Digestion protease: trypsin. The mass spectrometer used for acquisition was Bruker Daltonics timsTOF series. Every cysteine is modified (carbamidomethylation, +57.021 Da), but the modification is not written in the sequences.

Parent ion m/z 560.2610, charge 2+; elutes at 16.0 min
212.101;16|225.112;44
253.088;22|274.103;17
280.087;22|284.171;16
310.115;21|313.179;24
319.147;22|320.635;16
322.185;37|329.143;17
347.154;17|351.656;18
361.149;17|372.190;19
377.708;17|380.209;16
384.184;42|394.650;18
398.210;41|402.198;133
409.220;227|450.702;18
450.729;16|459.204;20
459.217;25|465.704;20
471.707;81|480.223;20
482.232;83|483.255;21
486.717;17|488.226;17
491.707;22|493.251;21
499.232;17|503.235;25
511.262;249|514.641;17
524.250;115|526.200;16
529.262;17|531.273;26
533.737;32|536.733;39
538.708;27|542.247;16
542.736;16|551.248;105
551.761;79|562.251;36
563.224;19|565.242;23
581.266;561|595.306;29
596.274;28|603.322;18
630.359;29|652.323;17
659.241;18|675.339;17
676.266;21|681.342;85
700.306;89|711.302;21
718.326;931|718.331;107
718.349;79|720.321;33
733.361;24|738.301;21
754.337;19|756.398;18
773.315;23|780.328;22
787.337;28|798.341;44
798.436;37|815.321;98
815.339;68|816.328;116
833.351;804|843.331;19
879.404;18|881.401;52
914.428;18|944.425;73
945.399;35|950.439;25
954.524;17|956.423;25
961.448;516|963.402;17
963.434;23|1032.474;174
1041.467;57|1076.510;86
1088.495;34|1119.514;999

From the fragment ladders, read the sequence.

The precursor appears at m/z 560.2610 with charge 2+; its neutral mass is 1118.507 Da.

Reading the y ions from the C-terminus, with water plus a proton (19.018) as the start:
y2 322.185: +303.167 = a gap that may be F + R (this step gives no order)
y3 409.220: +87.035 = S
y4 524.250: +115.030 = D
y5 581.266: +57.016 = G
y6 718.326: +137.060 = H
y7 833.351: +115.025 = D
y8 961.448: +128.097 = K
y9 1032.474: +71.026 = A
Difference between MH+ and the last y ion: 87.04 = S

b series, N-terminal end first, starting from the mass of a proton (1.007):
b? 402.198: +401.191 = an unread stretch
b? 596.274: +194.076 = a gap that may be G + H (this step gives no order)
b? 711.302: +115.028 = D
b? 798.341: +87.039 = S
b? 945.399: +147.058 = F
From the last b ion up to MH+ less water: 156.11 = R

Answer: the peptide is SAKDHGDSFR, with calculated mass 1118.510 Da.

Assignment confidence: 99%
Fragment assignments:
  310.115 int DHG
  322.185 y2
  347.154 b7-H2O++
  384.184 b4-H2O
  402.198 b4
  409.220 y3
  524.250 y4
  551.248 parent-H2O++
  581.266 y5
  596.274 b6
  700.306 y6-H2O
  711.302 b7
  718.326 y6
  780.328 b8-H2O
  798.341 b8
  815.339 y7-H2O
  816.328 y7-NH3
  833.351 y7
  944.425 y8-NH3
  945.399 b9
  961.448 y8
  1032.474 y9
  1119.514 parent